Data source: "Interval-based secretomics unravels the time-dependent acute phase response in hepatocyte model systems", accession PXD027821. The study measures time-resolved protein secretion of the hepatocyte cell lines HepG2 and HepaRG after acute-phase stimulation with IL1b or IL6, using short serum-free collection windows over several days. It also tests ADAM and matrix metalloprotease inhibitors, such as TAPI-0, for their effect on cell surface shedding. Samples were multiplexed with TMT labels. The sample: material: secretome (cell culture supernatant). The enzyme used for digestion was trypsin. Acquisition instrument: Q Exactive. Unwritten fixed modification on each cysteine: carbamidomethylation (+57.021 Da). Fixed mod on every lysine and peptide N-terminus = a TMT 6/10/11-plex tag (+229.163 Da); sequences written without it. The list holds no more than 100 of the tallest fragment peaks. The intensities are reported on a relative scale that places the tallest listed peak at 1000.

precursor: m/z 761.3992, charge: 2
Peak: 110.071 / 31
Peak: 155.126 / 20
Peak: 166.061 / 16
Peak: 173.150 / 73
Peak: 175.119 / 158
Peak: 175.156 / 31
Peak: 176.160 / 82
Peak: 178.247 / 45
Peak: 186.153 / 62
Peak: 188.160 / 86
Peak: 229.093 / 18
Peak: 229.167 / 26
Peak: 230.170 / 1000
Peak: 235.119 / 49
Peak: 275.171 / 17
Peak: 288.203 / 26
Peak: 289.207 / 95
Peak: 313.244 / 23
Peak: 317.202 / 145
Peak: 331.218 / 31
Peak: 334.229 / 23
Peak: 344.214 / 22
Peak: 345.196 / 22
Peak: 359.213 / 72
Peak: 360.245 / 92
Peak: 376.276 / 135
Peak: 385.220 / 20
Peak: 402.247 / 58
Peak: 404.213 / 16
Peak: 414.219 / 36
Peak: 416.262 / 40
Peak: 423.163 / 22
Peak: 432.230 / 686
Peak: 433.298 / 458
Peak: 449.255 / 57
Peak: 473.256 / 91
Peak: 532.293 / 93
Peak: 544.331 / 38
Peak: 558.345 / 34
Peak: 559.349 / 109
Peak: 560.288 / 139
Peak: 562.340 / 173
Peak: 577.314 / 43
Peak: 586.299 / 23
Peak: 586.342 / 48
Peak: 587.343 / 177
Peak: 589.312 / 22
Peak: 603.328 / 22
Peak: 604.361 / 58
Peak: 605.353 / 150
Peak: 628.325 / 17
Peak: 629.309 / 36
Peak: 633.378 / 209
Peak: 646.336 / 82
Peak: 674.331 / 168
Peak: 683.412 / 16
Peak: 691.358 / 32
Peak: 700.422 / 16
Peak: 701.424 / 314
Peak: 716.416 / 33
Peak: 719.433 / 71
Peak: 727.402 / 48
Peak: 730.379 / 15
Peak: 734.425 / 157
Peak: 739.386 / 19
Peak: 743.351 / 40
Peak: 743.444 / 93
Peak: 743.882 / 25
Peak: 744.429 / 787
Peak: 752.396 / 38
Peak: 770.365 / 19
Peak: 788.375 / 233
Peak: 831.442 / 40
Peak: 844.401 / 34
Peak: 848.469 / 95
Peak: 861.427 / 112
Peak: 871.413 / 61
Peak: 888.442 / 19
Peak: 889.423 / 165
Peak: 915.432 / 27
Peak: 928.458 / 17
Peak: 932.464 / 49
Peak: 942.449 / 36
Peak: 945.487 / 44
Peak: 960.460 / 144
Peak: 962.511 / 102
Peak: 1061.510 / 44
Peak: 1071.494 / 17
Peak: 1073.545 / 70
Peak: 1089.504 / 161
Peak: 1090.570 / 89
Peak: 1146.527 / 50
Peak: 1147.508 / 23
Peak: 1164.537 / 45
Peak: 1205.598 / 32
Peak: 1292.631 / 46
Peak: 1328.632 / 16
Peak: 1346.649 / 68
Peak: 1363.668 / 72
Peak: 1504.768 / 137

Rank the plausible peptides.
SDQNNTAEGK, probability 99%

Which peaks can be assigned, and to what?
229.093 (internal NN), 230.170 (tag ion), 289.207 (a1), 317.202 (b1), 376.276 (y1), 414.219 (b2-H2O), 432.230 (b2), 433.298 (y2), 532.293 (a3), 544.331 (y3-H2O), 560.288 (b3), 562.340 (y3), 633.378 (y4), 646.336 (a4), 674.331 (b4), 716.416 (y5-H2O), 734.425 (y5), 752.396 (precursor-H2O++), 770.365 (b5-H2O), 788.375 (b5), 831.442 (y6-NH3), 848.469 (y6), 861.427 (a6), 871.413 (b6-H2O), 889.423 (b6), 932.464 (a7), 942.449 (b7-H2O), 945.487 (y7-NH3), 960.460 (b7), 962.511 (y7), 1061.510 (a8), 1071.494 (b8-H2O), 1073.545 (y8-NH3), 1089.504 (b8), 1090.570 (y8), 1146.527 (b9), 1205.598 (y9)

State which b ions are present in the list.
b1, b2, b3, b4, b5, b6, b7, b8 and b9.

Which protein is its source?
THUMP domain-containing protein 1 (THUMPD1, Q9NXG2), residues 295 to 304.

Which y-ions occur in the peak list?
y1, y2, y3, y4, y5, y6, y7, y8 and y9.

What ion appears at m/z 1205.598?
The signal at m/z 1205.598 is annotated y9: the last 9 residues (DQNNTAEGK), charge 1+.